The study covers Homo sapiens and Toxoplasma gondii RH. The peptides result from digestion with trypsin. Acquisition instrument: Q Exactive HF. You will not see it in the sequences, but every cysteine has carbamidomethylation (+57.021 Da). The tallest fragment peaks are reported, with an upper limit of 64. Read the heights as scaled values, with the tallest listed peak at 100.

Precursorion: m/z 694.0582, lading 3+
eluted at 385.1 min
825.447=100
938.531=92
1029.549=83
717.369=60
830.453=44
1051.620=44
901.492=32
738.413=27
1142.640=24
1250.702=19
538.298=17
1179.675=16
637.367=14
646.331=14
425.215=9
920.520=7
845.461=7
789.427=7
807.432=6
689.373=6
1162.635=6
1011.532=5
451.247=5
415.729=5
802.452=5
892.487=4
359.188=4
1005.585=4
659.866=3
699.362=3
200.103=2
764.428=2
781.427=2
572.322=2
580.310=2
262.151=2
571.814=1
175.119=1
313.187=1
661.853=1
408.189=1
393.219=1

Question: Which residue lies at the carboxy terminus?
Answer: Arginine, written R.

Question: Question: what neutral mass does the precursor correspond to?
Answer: 2079.153 Da, the result of (m/z minus 1.00728) times 3.

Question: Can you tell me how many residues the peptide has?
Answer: 19 residues long.

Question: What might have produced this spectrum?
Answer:
#1 HPPSLNAIAQLLSTVLYSR [0.99]

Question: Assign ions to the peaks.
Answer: 175.119 (y1) | 262.151 (y2) | 425.215 (y3) | 538.298 (y4) | 637.367 (y5) | 738.413 (y6) | 825.447 (y7) | 938.531 (y8) | 1051.620 (y9) | 1179.675 (y10) | 1250.702 (y11) | 646.331 (b6) | 717.369 (b7) | 359.188 (b7^2+) | 830.453 (b8) | 415.729 (b8^2+) | 901.492 (b9) | 451.247 (b9^2+) | 1029.549 (b10) | 1142.640 (b11) | 571.814 (b11^2+) | 408.189 (y3-NH3) | 807.432 (y7-H2O) | 920.520 (y8-H2O) | 699.362 (b7-H2O) | 1011.532 (b10-H2O) | 689.373 (a7) | 802.452 (a8) | 200.103 (int(AQ)) | 313.187 (int(IAQ)) | 580.310 (int(PPSLNA))

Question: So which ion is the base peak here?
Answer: m/z 825.447: y7, the last 7 residues (STVLYSR), charge 1+.

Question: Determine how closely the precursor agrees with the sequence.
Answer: The calculated m/z comes out at 694.0565, for an error of +2.4 ppm.

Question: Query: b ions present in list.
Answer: b6, b7, b8, b9, b10 and b11.

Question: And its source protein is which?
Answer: Proteasome subunit beta type 1 (TGVEG_290005, B9QE58, Toxoplasma gondii), residues 230 to 248; number of other genes with the same peptide: 1.